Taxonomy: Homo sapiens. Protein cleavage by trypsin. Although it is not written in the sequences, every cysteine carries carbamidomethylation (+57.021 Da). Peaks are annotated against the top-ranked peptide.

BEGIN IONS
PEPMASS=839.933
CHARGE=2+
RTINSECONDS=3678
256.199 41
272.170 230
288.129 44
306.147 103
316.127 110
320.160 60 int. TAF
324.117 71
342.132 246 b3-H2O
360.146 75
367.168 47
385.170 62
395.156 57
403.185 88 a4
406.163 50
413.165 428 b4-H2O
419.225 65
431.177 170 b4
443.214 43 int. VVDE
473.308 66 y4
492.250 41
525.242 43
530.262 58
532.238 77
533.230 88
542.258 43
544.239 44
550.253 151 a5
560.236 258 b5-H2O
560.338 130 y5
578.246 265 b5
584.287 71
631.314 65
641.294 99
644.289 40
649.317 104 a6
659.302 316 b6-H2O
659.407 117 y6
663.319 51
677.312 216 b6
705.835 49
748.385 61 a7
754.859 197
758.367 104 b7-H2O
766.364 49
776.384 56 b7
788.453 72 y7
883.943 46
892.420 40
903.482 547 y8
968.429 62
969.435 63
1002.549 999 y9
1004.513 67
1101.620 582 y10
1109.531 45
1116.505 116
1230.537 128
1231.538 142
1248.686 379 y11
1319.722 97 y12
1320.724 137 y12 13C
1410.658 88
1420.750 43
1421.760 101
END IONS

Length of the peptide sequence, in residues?
The peptide has 15 residues.

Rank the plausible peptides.
EETAFVVDEVSNIVK [0.99]

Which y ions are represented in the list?
y4, y5, y6, y7, y8, y9, y10, y11 and y12.

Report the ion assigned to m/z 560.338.
Peak m/z 560.338 -> y5: the last 5 residues (SNIVK), charge 1+.

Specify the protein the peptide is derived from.
Dynein light chain Tctex-type 1 (DYNLT1, P63172), residues 8 to 22.

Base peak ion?
The peak at m/z 1002.549 is the ion y9, which here means the last 9 residues (VDEVSNIVK), charge 1+.